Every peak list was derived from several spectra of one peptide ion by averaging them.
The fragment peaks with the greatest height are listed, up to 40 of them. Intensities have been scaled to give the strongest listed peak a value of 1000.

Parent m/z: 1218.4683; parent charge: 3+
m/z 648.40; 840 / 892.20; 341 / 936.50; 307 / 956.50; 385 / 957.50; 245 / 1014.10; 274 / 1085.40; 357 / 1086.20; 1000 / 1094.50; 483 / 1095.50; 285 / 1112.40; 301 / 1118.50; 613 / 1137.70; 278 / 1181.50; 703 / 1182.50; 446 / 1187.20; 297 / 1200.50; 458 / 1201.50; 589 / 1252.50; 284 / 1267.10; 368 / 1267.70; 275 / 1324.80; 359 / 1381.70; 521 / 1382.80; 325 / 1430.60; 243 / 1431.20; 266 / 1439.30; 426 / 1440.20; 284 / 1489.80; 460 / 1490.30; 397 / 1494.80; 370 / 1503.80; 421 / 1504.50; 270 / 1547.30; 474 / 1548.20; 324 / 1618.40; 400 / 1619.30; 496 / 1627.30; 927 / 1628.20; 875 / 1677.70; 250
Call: DWVC(cam)DTDNDC(cam)SDGSDEKNC(cam)QASGTC(cam)QPTQFR
Posterior probability: 0.99
Not ruled out: nothing close
PTMs: carbamidomethylation on C4, carbamidomethylation on C10, carbamidomethylation on C19 and carbamidomethylation on C25
Chemical formula: C142H213N45O61S4
Bonds covered: 15 of 30
Protein: Low-density lipoprotein receptor-related protein 2 (Lrp2, P98158)
Residues: 1126-1156
Protein's organism: Rattus norvegicus
Interpreted peaks:
* 1086.20 = y19^2+
* 1627.30 = y28^2+
* 648.40 = y5
* 1181.50 = y10
* 1201.50 = b20^2+
* 1381.70 = y24^2+
* 1094.50 = y9
* 1547.30 = y27^2+
* 1489.80 = y26^2+
* 1182.50 = y10 isotope
* 1439.30 = y25^2+ or b25^2+
* 1503.80 = b26^2+
* 956.50 = y16^2+
* 1267.10 = y22^2+
* 1324.80 = y23^2+
* 892.20 = b7 or y15^2+
* 936.50 = y7 or b16^2+
* 1187.20 = y21^2+
* 1095.50 = y9 isotope
* 1252.50 = y11
* 1137.70 = b19^2+
* 1014.10 = y17^2+

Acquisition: In terms of species, the sample is from Rattus norvegicus. Fragmentation technique: CID. The fragment scans are low resolution (about ±0.5 m/z).